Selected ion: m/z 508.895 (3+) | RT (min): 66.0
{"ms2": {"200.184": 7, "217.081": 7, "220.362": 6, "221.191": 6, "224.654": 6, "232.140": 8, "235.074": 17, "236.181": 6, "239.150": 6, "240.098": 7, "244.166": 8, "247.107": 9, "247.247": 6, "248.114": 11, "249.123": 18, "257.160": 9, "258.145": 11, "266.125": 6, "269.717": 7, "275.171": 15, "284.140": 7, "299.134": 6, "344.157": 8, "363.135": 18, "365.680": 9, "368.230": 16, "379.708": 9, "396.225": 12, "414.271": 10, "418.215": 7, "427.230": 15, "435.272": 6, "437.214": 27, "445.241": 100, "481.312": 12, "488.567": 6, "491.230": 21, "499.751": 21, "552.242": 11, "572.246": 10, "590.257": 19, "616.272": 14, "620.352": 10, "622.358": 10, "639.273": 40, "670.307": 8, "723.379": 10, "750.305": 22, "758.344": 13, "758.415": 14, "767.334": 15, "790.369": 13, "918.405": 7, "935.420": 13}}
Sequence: AGW[Dioxidation]KDPAQSDFDR
Conf.: 0.85
Competing matches: none of these (prob. 0.15)
Molecular formula: C65H93N19O24 | Calculated monoisotopic mass: 1523.6641 Da | Backbone bonds with an ion: 6 of 12 | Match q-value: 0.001 | Source protein: Phosphohistidine phosphatase SixA (sixA, Q8KG77) | Protein positions: 12-24 | Taxon: Chlorobaculum tepidum
Fragment matches:
| m/z | ion |
|---|---|
| 437.214 | y3 |
| 552.242 | y4 |
| 639.273 | y5 |
| 767.334 | y6 |
| 935.420 | y8 |
| 590.257 | b5 |
| 344.157 | b6^2+ |
| 758.344 | b7 |
| 750.305 | y6-NH3 |
| 572.246 | b5-H2O |

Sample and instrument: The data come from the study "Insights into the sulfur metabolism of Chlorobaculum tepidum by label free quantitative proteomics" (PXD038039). Sample: Chlorobaculum tepidum TLS. Conditions of this sample: material: whole cell lysate; time: 20 hours post incubation. Peptides were generated by digestion with trypsin. Acquired with HCD fragmentation.